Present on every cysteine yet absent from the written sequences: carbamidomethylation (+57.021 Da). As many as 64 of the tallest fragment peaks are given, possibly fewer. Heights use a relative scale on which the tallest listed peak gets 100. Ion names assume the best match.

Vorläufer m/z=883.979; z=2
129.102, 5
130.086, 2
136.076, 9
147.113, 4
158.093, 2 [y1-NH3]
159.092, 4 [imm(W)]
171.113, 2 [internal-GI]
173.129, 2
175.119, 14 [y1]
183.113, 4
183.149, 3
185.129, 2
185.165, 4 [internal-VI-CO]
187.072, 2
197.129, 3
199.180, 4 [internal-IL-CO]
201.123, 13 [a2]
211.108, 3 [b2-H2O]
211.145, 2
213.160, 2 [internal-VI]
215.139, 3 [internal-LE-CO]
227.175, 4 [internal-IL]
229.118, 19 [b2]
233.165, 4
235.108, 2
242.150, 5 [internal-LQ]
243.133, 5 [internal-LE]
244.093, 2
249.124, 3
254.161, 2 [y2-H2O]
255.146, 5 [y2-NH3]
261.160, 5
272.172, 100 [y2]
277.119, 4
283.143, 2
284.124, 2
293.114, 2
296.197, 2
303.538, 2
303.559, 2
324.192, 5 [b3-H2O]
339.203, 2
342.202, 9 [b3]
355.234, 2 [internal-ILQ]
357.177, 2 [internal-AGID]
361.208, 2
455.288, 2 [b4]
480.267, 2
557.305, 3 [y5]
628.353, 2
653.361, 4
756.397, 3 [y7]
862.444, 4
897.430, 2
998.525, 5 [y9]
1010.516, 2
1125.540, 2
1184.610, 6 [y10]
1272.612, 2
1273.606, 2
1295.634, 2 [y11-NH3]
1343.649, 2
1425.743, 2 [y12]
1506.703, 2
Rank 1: EVILQWLEQAGIDPR
Estimated confidence: tentative
Runners-up: EVIIQWLEQAGIDPR, tentative
The sequence fits with Ile and with Leu.
Measured neutral mass: 1765.943 Da
Probable second peptide in the scan: IFYAFDLEDYITTR, charge 2, m/z 883.94; its peaks: b2 261.16 | y5 653.36 | y7 897.43 | y8 1010.52 | y9 1125.54 | y10 1272.61 | y11 1343.65 | y12 1506.70

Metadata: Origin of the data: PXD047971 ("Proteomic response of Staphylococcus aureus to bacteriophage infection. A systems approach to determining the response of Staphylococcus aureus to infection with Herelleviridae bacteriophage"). The sample derives from Staphylococcus aureus. Conditions of this sample: strain: SA191REV (sequence type 239); material: cells; medium: LB. Proteins were digested with trypsin. Acquired on Q Exactive HF.